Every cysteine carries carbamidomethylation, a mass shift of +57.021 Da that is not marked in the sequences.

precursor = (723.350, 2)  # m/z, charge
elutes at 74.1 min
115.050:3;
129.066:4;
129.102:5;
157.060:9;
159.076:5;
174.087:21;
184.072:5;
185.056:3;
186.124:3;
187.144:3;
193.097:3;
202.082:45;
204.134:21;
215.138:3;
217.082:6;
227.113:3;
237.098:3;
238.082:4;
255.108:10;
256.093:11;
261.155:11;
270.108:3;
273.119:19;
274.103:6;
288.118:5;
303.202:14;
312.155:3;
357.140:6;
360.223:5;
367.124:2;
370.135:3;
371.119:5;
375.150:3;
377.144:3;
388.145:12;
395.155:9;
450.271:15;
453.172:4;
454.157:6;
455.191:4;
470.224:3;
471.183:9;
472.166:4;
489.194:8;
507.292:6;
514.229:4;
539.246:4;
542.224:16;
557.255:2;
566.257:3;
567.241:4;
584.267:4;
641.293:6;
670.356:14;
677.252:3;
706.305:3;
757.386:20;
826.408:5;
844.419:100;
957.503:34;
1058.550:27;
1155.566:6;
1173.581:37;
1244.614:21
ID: not identified
Observed mass: 1444.685 Da

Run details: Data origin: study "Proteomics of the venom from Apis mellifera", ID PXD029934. Sample from Apis mellifera. The sample: material: crude venom. The proteins underwent trypsin digestion. Analysis was carried out on Q Exactive HF-X.